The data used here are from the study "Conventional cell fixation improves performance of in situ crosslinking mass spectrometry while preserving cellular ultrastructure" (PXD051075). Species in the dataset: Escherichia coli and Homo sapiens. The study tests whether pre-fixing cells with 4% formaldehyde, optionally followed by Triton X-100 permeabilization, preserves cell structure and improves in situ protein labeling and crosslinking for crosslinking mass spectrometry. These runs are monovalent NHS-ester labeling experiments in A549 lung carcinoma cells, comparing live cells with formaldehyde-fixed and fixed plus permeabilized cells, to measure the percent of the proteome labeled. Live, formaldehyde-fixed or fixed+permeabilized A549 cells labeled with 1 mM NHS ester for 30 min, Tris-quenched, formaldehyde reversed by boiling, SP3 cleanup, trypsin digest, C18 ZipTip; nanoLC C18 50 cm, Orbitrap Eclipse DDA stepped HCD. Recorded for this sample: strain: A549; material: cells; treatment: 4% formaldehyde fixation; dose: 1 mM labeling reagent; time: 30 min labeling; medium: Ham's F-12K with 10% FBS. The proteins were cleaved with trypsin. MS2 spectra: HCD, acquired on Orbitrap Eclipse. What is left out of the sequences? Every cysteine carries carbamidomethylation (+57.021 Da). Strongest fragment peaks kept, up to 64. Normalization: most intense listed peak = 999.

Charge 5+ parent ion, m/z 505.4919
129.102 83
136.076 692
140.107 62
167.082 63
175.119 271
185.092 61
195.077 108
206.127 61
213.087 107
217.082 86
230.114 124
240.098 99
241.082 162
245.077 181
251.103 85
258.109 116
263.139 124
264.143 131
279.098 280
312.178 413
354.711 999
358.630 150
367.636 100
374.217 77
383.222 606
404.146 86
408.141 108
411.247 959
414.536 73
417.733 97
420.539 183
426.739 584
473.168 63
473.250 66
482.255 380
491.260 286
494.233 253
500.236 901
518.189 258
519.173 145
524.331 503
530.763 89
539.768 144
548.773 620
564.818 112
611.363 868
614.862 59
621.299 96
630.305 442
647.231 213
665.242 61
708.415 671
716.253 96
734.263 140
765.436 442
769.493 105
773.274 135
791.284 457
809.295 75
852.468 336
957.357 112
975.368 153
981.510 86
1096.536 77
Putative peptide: no peptide assigned